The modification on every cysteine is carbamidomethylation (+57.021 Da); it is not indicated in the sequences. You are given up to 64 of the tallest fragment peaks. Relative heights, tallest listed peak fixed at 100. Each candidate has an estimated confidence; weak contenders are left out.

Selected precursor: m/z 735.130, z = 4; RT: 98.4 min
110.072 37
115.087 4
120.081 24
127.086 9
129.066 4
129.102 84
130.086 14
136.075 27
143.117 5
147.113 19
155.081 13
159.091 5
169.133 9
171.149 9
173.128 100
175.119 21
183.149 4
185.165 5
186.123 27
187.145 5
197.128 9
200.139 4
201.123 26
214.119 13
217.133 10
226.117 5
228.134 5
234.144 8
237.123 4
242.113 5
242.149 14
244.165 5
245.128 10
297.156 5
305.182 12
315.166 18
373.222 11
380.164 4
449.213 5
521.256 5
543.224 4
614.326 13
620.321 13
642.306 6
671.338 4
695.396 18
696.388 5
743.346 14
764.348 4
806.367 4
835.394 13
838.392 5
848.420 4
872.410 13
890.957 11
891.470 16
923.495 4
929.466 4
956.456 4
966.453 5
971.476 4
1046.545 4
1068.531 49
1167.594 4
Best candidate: SLNVTYGGHQVPGSPFKVPVHDVTDASK isolated at M+1
Confidence in the match: highly likely, 90%
Mods: none
Formula: C131H202N36O41
Theoretical neutral mass: 2935.4828 Da
Share of listed intensity explained: 75%
Bond coverage: 12 of 27
Taxon: Homo sapiens
Measured neutral mass: 2936.491 Da (M+1 peak)
Stretches of unproven order: S1-L2, V4-V11, P12-K17, H21-D22, T24-D25
Fragment annotation: 110.07: imm(H), 120.08: imm(F), 127.09: PG-CO internal, 129.10: y1-H2O, 130.09: y1-NH3, 136.08: imm(Y), 147.11: y1, 155.08: PG internal, 169.13: VP-CO internal, 173.13: a2, 186.12: NV-CO internal, 197.13: VP internal, 200.14: LN-CO internal, 201.12: b2, 214.12: NV internal, 217.13: PF-CO internal, 228.13: LN internal, 234.14: y2, 242.11: PGS internal, 245.13: PF internal, 297.16: b3-H2O, 305.18: y3, 315.17: b3, 373.22: PFK internal, 380.16: GGHQ internal, 449.21: PVHD internal, 521.26: y5, 614.33: PGSPFK internal, 620.32: y6, 872.41: y8, 890.96: y17++, 971.48: y9, 1068.53: y10, 1167.59: y11

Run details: Species: Homo sapiens. Conditions of this sample: material: primary fibroblasts; treatment: untreated control; extract: nuclear protein fraction; method: LC-MS/MS Q Exactive, data-dependent, label-free. The fragmentation method was HCD.